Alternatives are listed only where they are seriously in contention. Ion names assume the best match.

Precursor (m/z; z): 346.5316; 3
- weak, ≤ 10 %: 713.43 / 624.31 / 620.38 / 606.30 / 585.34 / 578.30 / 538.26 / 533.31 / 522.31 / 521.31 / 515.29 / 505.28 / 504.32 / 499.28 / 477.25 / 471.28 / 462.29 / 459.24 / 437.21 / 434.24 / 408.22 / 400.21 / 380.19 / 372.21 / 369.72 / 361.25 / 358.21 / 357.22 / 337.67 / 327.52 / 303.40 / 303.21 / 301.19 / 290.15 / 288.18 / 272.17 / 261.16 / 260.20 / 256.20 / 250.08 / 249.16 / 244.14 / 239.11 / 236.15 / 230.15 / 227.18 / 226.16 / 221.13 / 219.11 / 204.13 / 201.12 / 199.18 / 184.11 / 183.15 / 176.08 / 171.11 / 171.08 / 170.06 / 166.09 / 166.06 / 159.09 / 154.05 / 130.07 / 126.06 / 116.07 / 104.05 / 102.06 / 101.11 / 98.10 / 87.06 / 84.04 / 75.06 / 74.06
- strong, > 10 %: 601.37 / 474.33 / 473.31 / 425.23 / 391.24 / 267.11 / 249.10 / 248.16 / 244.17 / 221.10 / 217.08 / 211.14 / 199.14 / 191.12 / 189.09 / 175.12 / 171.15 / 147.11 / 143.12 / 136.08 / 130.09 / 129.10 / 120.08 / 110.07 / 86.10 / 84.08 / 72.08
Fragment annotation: 74.06 is y1^2+; 84.04 is immonium E-18; 84.08 is immonium K-17; 86.10 is immonium L/I; 101.11 is immonium K; 102.06 is immonium E; 110.07 is immonium H; 120.08 is immonium F; 129.10 is y1-18; 130.09 is y1-17; 143.12 is a2; 147.11 is y1; 171.11 is b2; 183.15 is int(PL-28); 211.14 is int(PL); 219.11 is b4^2+; 226.16 is y2-18; 239.11 is int(EH-28); 244.17 is y2; 249.10 is int(EH-18); 267.11 is int(EH); 301.19 is y5^2+; 327.52 is y8^3+; 358.21 is int(PLF); 369.72 is y6^2+; 380.19 is int(LEH); 391.24 is y3; 425.23 is y7-18^2+; 434.24 is y7^2+; 437.21 is b4; 477.25 is int(LEHP); 504.32 is y4; 601.37 is y5
Putative peptide: GLEHPLFPK
Match probability: 0.99
Error: +2.3 ppm
Explained intensity: 58%
Protein match: SLIT-ROBO Rho GTPase-activating protein 2 (SRGAP2, O75044)
Position in protein: 571-579
Taxon: Homo sapiens
Precursor neutral mass: 1036.573 Da

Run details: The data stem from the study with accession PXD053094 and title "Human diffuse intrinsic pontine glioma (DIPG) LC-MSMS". Sample organism: Homo sapiens. Conditions of this sample: material: anti-Flag immunoprecipitate from whole-cell lysate; extract: Flag affinity pull-down, SDS-PAGE gel bands. The enzyme used for digestion was trypsin. Instrument used: Q Exactive HF. Fragmentation used: HCD.